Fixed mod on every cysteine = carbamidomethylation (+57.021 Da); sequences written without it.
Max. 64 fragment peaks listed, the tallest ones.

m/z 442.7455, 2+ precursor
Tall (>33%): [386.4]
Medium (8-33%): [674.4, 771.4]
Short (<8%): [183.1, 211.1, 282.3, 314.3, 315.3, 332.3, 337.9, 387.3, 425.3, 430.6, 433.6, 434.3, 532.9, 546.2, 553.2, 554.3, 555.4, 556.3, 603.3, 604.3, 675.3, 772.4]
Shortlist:
1) IPAGVDQGK, probability 99%
Monoisotopic mass: 883.4763 Da; Mass error: +0.1 ppm; Matched intensity: 87%; Observed mass: 883.476 Da
Peak labels:
183.1: a2
211.1: b2
314.3: y3-H2O
332.3: y3
386.4: y8^2+
553.2: b6
554.3: b6 isotope
603.3: y6
604.3: y6 isotope
674.4: y7
675.3: y7 isotope
771.4: y8
772.4: y8 isotope

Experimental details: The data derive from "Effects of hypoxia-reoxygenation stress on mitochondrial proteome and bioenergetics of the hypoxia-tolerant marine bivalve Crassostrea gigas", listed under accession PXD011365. Taxon: Magallana gigas. Sample details: material: gill mitochondria; extract: phosphoprotein-enriched mitochondrial proteins. Cleavage enzyme: trypsin. MS2 resolution: low (0.5 m/z tolerance).